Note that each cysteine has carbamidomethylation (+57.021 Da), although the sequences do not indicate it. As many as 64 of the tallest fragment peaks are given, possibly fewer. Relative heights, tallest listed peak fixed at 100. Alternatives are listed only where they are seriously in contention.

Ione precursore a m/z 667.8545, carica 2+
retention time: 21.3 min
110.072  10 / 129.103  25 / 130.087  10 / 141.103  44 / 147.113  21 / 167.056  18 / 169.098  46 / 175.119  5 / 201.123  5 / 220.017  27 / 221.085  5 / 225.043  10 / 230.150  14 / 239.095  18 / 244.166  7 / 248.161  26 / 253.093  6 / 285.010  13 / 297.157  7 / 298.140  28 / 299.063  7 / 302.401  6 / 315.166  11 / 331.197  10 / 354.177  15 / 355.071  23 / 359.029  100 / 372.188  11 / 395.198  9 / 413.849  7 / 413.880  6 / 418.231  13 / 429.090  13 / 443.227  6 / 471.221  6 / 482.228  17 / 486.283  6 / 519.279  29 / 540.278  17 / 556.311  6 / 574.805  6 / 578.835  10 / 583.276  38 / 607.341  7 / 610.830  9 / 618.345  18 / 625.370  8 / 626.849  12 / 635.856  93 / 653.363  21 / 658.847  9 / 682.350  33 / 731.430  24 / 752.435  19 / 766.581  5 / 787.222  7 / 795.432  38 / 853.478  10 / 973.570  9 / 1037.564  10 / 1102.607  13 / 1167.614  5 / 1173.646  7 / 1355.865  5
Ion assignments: {"147.113": "y(1)+ +K", "248.161": "y(2)+ +T", "395.198": "y(3)+ +M[+15.9949]", "482.228": "y(4)+ +S", "583.276": "y(5)+ +T", "682.350": "y(6)+ +V", "795.432": "y(7)+ +L", "1037.564": "y(8)+ +K[+114.0429]", "169.098": "b(2)+ +PA", "298.140": "b(3)+ +E", "540.278": "b(4)+ +K[+114.0429]", "653.363": "b(5)+ +L", "752.435": "b(6)+ +V", "853.478": "b(7)+ +T", "129.103": "y(1)-H2O+", "130.087": "y(1)-NH3+", "230.150": "y(2)-H2O+", "331.197": "y(3)-CH4SO+", "418.231": "y(4)-CH4SO+", "519.279": "y(5)-CH4SO+", "618.345": "y(6)-CH4SO+", "731.430": "y(7)-CH4SO+", "973.570": "y(8)-CH4SO+", "1102.607": "y(9)-CH4SO+", "574.805": "y(9)-H2O++", "1173.646": "y(10)-CH4SO+", "141.103": "a(2)+", "625.370": "a(5)+", "635.856": "prec-CH4SO++", "658.847": "prec-H2O++", "201.123": "int(VT)", "354.177": "int(EK[+114.0429]-H2O)", "372.188": "int(EK[+114.0429])", "443.227": "int(AEK[+114.0429])", "556.311": "int(AEK[+114.0429]L)"}
Proposed peptide: PAEK[+114.0429]LVTSM[+15.9949]TK (0.99)
Calculated mass: 1333.6912 Da
Mass error: +2.5 ppm
Bonds covered: 9 of 10
Protein: Laminin subunit beta-3 (LAMB3, Q13751)
Taxon: Homo sapiens
Neutral mass: 1333.694 Da
Residues whose order the peaks leave open: P1-A2

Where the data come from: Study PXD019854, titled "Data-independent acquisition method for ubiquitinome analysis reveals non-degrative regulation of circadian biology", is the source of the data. Material from Homo sapiens was analysed. Protein cleavage by trypsin. Fragmentation was carried out by HCD, with Q Exactive as the instrument.